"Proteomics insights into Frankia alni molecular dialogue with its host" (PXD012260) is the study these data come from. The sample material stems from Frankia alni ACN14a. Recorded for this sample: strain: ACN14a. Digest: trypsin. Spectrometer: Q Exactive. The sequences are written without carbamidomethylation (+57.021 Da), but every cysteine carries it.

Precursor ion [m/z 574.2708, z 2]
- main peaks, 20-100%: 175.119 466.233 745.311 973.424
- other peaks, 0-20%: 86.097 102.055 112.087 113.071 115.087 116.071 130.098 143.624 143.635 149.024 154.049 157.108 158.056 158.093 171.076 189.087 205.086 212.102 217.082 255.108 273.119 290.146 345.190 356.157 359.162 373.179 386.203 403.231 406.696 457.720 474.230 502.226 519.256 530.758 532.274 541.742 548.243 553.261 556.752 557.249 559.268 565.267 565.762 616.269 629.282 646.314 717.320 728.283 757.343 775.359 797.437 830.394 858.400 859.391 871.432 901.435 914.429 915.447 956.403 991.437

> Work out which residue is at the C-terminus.
R, arginine.

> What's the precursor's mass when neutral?
By the relation M = (m/z − 1.00728) × 2, M is 1146.527 Da.

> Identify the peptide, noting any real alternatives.
SERENELDR [0.99]

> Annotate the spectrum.
- imm. L/I, 86.097
- imm. E, 102.055
- imm. R-NH3, 112.087
- y1-H2O, 157.108
- y1-NH3, 158.093
- y1, 175.119
- a2, 189.087
- b2, 217.082
- y2-NH3, 273.119
- y2, 290.146
- a3, 345.190
- b3-NH3, 356.157
- b3, 373.179
- y3-NH3, 386.203
- y3, 403.231
- y7-NH3^2+, 457.720
- y7^2+, 466.233
- a4, 474.230
- b4, 502.226
- y8^2+, 530.758
- y4, 532.274
- precursor-H2O^2+, 565.267
- precursor-NH3^2+, 565.762
- b5, 616.269
- y5, 646.314
- a6, 717.320
- b6-NH3, 728.283
- b6, 745.311
- y6-H2O, 757.343
- y6, 775.359
- b7, 858.400
- y7-NH3, 914.429
- b8-NH3, 956.403
- b8, 973.424

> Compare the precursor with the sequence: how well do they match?
Computed m/z 574.2705, giving +0.5 ppm error.

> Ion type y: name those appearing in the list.
y1, y2, y3, y4, y5, y6, y7 and y8.